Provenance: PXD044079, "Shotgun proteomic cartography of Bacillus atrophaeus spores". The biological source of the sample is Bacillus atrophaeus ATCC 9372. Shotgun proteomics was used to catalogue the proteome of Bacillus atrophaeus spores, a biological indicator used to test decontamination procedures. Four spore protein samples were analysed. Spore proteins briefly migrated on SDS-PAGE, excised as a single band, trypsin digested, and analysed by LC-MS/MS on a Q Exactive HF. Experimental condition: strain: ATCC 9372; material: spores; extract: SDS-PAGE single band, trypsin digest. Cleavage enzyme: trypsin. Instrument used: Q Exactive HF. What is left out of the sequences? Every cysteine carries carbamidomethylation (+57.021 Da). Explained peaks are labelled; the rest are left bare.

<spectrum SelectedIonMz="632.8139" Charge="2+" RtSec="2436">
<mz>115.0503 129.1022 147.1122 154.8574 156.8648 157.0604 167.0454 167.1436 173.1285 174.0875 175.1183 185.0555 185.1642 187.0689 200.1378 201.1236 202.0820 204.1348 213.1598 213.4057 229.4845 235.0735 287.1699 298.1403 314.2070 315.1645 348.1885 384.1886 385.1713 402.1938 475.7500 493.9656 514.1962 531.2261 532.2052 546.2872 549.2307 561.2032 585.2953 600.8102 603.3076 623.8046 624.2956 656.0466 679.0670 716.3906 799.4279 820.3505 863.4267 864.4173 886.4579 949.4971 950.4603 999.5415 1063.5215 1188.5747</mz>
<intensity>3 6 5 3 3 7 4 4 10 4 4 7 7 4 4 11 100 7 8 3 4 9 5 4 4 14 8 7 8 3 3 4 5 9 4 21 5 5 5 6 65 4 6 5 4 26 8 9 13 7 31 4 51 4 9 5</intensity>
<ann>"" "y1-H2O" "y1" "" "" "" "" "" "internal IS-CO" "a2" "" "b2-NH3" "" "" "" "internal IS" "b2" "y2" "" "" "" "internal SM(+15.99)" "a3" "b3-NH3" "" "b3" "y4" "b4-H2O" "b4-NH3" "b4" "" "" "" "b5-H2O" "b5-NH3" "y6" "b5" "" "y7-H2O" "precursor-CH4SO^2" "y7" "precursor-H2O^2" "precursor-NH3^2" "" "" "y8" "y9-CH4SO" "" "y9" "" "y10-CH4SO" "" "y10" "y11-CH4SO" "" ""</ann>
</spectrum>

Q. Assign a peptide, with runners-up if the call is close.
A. SNISM(+15.99)IGPTGSGK
Confidence: 0.99